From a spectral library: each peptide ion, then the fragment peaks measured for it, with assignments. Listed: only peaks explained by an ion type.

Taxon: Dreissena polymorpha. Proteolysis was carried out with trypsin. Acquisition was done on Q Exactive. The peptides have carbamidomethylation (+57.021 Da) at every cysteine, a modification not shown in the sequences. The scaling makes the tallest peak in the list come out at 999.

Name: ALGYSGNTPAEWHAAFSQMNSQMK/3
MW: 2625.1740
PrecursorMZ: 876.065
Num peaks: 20
185.128 999 b2
193.097 702 int. GY-CO
216.098 199 int. NT
221.092 233 int. GY
242.151 954 b3
278.152 207 y2
298.139 131 int. PAE
493.241 215 y4
607.295 156 y5
621.274 240 int. PAEWH
738.329 255 y6
843.402 173 b9-H2O
931.918 577 y16²⁺
953.414 666 y8
982.451 168 y17²⁺
1100.488 602 y9
1171.525 823 y10
1242.547 873 y11
1379.613 607 y12
1862.832 239 y16
Probability correct: 0.99

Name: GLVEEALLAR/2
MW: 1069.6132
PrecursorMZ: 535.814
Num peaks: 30
84.045 59 imm E-H2O
86.097 804 imm L/I
102.055 56 imm E
112.087 16 imm R-NH3
143.118 999 a2
157.134 17 int. AL-CO
158.092 25 y1-NH3
171.113 608 b2
175.119 291 y1
185.128 45 int. AL
201.123 237 int. VE-CO
229.117 218 int. VE
241.081 18 int. EE-H2O
246.156 155 y2
259.092 25 int. EE
270.181 112 b3
312.117 17 int. EEA-H2O
314.171 26 int. EAL
330.127 66 int. EEA
342.213 43 y3-NH3
358.162 25 int. VEE
359.239 197 y3
429.198 25 int. VEEA
472.323 201 y4
543.361 456 y5
654.393 53 y6-H2O
672.403 699 y6
783.436 135 y7-H2O
801.446 895 y7
900.515 319 y8
Probability correct: 0.99

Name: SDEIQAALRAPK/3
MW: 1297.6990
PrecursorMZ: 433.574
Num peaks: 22
101.071 411 imm Q
102.055 346 imm E
129.102 667 y1-H2O
130.086 309 y1-NH3
147.113 628 y1
175.071 588 a2
203.066 630 b2
226.155 58 y2-H2O
244.165 156 y2
314.098 63 b3-H2O
332.107 237 b3
363.732 86 y7²⁺
412.264 69 int. AALR
419.253 659 y8-NH3²⁺
427.763 83 y8²⁺
471.301 151 y4
484.303 147 y9²⁺
584.385 209 y5
655.424 549 y6
726.461 999 y7
837.496 87 y8-NH3
854.519 351 y8
Probability correct: 0.99

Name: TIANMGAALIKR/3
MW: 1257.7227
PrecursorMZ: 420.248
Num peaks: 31
101.071 149 int. GA-CO
104.053 109 imm M
112.087 19 imm R-NH3
129.066 11 int. GA
157.134 15 int. IA-CO
158.092 55 y1-NH3
175.119 210 y1
185.128 32 int. IA
186.087 253 int. AN
187.144 999 a2
197.129 10 b2-H2O
215.138 121 b2
218.096 41 int. NM-CO
246.090 41 int. NM
260.106 34 int. MGA
286.186 20 y2-NH3
303.213 52 y2
313.186 14 int. GAAL
336.230 12 y6²⁺
364.740 60 y7²⁺
416.297 83 y3
430.263 49 y8²⁺
487.282 33 y9²⁺
514.288 33 y10-NH3²⁺
522.801 20 y10²⁺
529.380 104 y4
600.424 113 y5
671.452 129 y6
728.477 410 y7
859.518 170 y8
973.561 12 y9
Probability correct: 0.99